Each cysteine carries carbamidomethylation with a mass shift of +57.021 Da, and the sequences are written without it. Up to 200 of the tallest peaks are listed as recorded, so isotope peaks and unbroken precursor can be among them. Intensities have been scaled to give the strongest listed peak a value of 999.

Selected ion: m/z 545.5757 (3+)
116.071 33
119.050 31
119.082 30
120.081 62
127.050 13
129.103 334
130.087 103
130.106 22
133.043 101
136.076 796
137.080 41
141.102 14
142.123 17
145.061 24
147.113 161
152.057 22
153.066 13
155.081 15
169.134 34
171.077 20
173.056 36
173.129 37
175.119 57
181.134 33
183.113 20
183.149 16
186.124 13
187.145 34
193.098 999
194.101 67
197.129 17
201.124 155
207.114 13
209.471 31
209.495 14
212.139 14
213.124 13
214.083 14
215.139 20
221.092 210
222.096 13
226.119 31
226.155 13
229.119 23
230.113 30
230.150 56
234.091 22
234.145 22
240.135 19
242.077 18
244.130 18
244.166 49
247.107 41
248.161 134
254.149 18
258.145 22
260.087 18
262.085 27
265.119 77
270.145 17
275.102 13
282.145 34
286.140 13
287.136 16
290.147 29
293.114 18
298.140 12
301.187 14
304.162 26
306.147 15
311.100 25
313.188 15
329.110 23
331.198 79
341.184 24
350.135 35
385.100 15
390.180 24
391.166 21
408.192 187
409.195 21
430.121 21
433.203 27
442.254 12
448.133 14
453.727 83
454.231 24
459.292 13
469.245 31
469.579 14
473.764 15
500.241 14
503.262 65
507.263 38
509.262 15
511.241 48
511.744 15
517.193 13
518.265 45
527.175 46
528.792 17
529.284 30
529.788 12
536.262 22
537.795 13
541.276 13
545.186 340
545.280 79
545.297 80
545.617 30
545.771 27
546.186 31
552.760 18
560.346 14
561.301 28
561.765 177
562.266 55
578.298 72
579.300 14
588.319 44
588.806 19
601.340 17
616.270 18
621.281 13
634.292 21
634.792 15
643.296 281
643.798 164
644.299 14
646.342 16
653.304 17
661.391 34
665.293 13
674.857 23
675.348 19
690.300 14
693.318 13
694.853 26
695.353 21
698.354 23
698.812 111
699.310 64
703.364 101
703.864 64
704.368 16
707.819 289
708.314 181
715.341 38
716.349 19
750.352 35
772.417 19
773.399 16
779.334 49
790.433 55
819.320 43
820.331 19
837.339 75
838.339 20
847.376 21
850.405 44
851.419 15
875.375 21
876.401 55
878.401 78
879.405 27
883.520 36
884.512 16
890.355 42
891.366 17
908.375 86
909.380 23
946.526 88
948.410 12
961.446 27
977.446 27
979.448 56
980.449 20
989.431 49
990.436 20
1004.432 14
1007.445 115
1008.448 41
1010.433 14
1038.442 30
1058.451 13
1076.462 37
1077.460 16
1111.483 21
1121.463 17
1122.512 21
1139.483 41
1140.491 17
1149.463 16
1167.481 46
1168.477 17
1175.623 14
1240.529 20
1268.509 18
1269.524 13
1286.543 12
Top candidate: GYEYTDRGDAVCTK [near certain]
Modified residues: only the fixed ones
Formula: C68H103N19O26S
Calculated monoisotopic mass: 1633.7042 Da
Backbone bonds with an ion: 12 of 13
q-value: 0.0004
Measured neutral mass: 1633.705 Da
Order not fixed by the main ion series: G1-Y2
Interpreted peaks: 116.071 is y2-NH3 2+, 129.103 is y1-H2O, 130.087 is y1-NH3, 130.106 is y1-H2O 13C, 133.043 is C(cam) immonium, 136.076 is Y immonium, 137.080 is Y immonium 13C, 145.061 is int(GD-CO), 147.113 is y1, 173.056 is int(GD), 193.098 is a2, 194.101 is a2 13C, 221.092 is b2, 222.096 is b2 13C, 230.150 is y2-H2O, 234.091 is int(CT-CO), 247.107 is int(YT-H2O), 248.161 is y2, 262.085 is int(CT), 265.119 is int(YT), 275.102 is int(YE-H2O), 286.140 is int(DAV), 293.114 is int(YE), 350.135 is b3, 390.180 is y3-H2O, 391.166 is y3-NH3, 408.192 is y3, 409.195 is y3 13C, 453.727 is y8 2+, 454.231 is y8 2+ 13C, 507.263 is y4, 511.241 is y9 2+, 511.744 is y9 2+ 13C, 552.760 is y10-H2O 2+, 561.765 is y10 2+, 562.266 is y10 2+ 13C, 578.298 is y5, 579.300 is y5 13C, 634.292 is y11-H2O 2+, 634.792 is y11-H2O 2+ 13C, 643.296 is y11 2+, 643.798 is y11 2+ 13C, 644.299 is y11 2+ 13C2, 693.318 is y6, 698.812 is y12-H2O 2+, 699.310 is y12-H2O 2+ 13C, 707.819 is y12 2+, 750.352 is y7

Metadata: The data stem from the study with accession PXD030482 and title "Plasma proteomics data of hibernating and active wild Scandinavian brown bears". This sample is of Ursus arctos arctos origin. Recorded for this sample: material: blood plasma (EDTA); extract: 50K MWCO filter permeate. Protease: trypsin. Mass spectrometer Q Exactive HF, fragmentation HCD.